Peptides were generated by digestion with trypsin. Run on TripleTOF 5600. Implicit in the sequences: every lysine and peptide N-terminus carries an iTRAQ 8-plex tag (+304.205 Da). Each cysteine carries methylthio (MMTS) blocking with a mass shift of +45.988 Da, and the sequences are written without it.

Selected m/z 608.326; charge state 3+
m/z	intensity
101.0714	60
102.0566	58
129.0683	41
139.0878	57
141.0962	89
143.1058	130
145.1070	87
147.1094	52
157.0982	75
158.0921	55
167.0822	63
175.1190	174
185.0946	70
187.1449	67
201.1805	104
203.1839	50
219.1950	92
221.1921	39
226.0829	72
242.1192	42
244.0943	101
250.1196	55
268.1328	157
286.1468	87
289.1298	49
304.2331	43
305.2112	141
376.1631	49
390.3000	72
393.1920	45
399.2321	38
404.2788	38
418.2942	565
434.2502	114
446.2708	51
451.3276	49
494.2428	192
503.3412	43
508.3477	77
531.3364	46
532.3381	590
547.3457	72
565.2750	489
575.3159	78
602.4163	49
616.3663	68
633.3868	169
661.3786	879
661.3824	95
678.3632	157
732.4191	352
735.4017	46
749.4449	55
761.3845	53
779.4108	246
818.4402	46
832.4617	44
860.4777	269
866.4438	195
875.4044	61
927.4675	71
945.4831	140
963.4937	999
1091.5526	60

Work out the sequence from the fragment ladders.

For precursor m/z 608.326 and charge 3+: neutral mass 1821.956 Da.

Stepping through the y ions from the C-terminus, beginning from water plus a proton (19.018):
y1 175.1190: +156.1012 = R
y3 393.1920: +218.0730 = a gap, perhaps A + M(+15.99), or M + S
y4 494.2428: +101.0508 = T
y5 565.2750: +71.0322 = A
y6 678.3632: +113.0882 = L/I
y7 779.4108: +101.0476 = T
y8 866.4438: +87.0330 = S
y9 963.4937: +97.0499 = P
y10 1091.5526: +128.0589 = Q
From the last y ion up to MH+: 731.41 = an open gap

b ladder, read from the N-terminal end, beginning with a proton (1.007):
b1 418.2942: +417.2869 = L/I with the terminal +304.21
b2 532.3381: +114.0439 = N
b3 661.3824: +129.0443 = E
b4 732.4191: +71.0367 = A
b5 860.4777: +128.0586 = Q

So far the sequence reads LNEAQPSTLAT[218.0730]R, with masses in place of the unread parts. I and L are not distinguished.

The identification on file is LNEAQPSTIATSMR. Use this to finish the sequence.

218.0730: SM, 218.073 by calculation
Peptide mass: 1821.956 Da (calculated).

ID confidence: 99%
What each peak is:
- 101.0714: Q immonium
- 102.0566: E immonium
- 158.0921: y1-NH3
- 175.1190: y1
- 226.0829: int(NE-H2O)
- 244.0943: int(NE)
- 289.1298: y2-NH3
- 305.2112: whole tag
- 376.1631: y3-NH3
- 390.3000: a1
- 393.1920: y3
- 418.2942: b1
- 494.2428: y4
- 532.3381: b2
- 565.2750: y5
- 633.3868: a3
- 661.3824: b3
- 678.3632: y6
- 732.4191: b4
- 779.4108: y7
- 860.4777: b5
- 866.4438: y8
- 945.4831: y9-H2O
- 963.4937: y9
- 1091.5526: y10